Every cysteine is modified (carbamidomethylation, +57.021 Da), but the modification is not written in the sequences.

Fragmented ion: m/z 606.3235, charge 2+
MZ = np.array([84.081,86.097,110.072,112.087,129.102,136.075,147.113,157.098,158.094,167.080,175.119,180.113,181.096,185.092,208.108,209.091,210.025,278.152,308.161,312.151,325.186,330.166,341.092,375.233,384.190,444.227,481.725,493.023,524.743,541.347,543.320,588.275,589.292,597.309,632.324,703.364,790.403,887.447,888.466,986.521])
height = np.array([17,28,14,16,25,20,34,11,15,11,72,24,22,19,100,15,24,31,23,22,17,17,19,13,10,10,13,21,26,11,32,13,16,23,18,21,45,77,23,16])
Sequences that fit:
- QPVPSAQETVR (99%)
Modifications: none
Formula: C51H86N16O18
Theoretical neutral mass: 1210.6306 Da
Error: +1.5 ppm
Matched intensity: 54%
Bond coverage: 7 of 10
Measured neutral mass: 1210.632 Da
Assignments: 208.108 b2-H2O, 887.447 y8, 175.119 y1, 790.403 y7, 308.161 b3-NH3, 597.309 precursor-H2O 2+, 703.364 y6, 185.092 internal PS, 632.324 y5, 325.186 b3, 330.166 internal ETV, 986.521 y9, 112.087 R-NH3 immonium, 209.091 b2-NH3, 158.094 y1-NH3, 375.233 y3, 167.080 internal PS-H2O, 444.227 y8 2+

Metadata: Sample species: Mus musculus. Protease: trypsin. Measured on Q Exactive HF.